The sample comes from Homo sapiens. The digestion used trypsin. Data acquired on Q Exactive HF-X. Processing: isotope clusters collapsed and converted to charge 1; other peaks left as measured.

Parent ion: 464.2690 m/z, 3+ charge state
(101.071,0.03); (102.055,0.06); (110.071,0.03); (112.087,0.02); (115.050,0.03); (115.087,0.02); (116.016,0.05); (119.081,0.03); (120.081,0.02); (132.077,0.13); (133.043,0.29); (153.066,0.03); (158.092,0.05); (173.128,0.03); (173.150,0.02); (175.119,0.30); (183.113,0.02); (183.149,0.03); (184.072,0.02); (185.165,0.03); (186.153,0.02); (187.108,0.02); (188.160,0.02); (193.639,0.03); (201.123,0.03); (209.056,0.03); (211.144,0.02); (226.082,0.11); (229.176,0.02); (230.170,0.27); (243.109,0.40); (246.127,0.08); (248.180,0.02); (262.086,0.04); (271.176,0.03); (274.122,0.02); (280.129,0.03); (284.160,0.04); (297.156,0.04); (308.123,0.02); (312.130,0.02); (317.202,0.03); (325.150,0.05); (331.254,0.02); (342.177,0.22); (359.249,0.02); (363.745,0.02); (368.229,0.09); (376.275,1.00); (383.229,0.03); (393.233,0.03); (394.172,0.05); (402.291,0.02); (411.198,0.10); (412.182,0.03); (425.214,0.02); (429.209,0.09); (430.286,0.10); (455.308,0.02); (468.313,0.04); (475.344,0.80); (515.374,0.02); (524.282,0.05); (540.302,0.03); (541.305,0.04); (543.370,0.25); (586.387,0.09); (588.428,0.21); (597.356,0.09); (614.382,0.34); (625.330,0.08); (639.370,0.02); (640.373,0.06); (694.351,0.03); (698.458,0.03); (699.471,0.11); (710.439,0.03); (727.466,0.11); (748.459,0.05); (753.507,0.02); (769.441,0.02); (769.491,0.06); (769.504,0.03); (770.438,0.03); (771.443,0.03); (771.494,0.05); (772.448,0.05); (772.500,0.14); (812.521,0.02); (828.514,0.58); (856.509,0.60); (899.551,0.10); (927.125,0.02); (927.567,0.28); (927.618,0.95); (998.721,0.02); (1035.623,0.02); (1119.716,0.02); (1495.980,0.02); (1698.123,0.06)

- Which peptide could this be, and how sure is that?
  NQVSLTC[+57.0215]LVK[+229.1629]
Match probability: 0.99

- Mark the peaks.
  imm(Q) 101.07, imm(C(cam)) 133.04, b2-NH3 226.08, tag ion 230.17, b2 243.11, b3-NH3 325.15, b3 342.18, y1-NH3 359.25, y1 376.28, b4-H2O 411.20, b4-NH3 412.18, b4 429.21, y2 475.34, b5-H2O 524.28, y3 588.43, b6-H2O 625.33, y4 748.46

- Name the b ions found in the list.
  b2, b3 and b4.